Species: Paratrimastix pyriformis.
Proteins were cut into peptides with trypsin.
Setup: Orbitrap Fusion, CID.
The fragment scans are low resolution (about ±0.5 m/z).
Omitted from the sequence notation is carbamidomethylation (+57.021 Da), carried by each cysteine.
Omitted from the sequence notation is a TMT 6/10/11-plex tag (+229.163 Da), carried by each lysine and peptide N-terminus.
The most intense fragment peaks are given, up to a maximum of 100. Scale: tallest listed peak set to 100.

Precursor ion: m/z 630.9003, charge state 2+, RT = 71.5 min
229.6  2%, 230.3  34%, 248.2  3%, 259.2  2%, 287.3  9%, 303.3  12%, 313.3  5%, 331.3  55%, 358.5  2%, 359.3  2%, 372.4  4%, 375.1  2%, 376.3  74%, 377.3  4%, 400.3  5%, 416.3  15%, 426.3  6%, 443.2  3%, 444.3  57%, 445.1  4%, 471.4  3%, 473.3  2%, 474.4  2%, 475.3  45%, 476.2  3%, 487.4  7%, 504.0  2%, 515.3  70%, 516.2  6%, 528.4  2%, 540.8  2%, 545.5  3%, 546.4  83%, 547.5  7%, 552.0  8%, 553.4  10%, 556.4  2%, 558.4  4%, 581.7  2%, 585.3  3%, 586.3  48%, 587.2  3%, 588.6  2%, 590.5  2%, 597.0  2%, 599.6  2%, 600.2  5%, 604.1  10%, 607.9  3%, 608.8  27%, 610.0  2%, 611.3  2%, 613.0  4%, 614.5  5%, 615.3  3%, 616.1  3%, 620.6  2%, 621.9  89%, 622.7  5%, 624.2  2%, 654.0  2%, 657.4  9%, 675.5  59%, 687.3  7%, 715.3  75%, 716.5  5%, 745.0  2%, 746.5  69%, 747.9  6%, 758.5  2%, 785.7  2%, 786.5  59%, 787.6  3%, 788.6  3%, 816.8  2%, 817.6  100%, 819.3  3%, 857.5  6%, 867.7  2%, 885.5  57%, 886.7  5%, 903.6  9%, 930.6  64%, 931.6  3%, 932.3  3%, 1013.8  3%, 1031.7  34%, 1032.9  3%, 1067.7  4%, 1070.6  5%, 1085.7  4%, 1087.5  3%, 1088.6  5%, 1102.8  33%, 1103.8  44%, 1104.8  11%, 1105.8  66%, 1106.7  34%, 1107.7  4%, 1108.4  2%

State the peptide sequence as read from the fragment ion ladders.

The precursor's neutral mass is 1259.786 Da, given m/z 630.9003 and charge 2+.

y series (read from the C-terminus; start 19.018, water plus a proton):
y1 376.3: +357.3 = K(+229.16)
y2 475.3: +99.0 = V
y3 588.6: +113.3 = L/I
y5 817.6: +229.0 = perhaps D + N, or Q + T (order unknown)
y6 930.6: +113.0 = L/I
MH+ exceeds the last y ion by 330.2, corresponding to T with the terminal +229.16

Start at 1.007 (a proton) and follow the b series from the N-terminus:
b1 331.3: +330.3 = T with the terminal +229.16
b2 444.3: +113.0 = L/I
b3 558.4: +114.1 = N
b5 786.5: +228.1 = perhaps D + L/I, or E + V, or M + P, or N + N (order unknown)
b6 885.5: +99.0 = V
From the final b ion to the whole peptide (MH+ minus water): 357.3 = K(+229.16)

Across the two ladders, b 558.4 to the complement of y 588.6: 114.8 = D

The peptide in the match is TLNDLVK, at 1259.785 Da by calculation. The ladders do not distinguish L from I.

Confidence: very likely
Fragment assignments:
  376.3 y1 +K
  475.3 y2 +V
  588.6 y3 +L
  817.6 y5 +ND
  930.6 y6 +L
  331.3 b1 +T
  444.3 b2 +L
  558.4 b3 +N
  786.5 b5 +DL
  885.5 b6 +V
  426.3 b2-H2O
  303.3 a1
  416.3 a2
  857.5 a6
  621.9 parent-H2O(2+)
  377.3 y1 isotope
  445.1 b2 isotope
  476.2 y2 isotope
  787.6 b5 isotope
  886.7 b6 isotope
  931.6 y6 isotope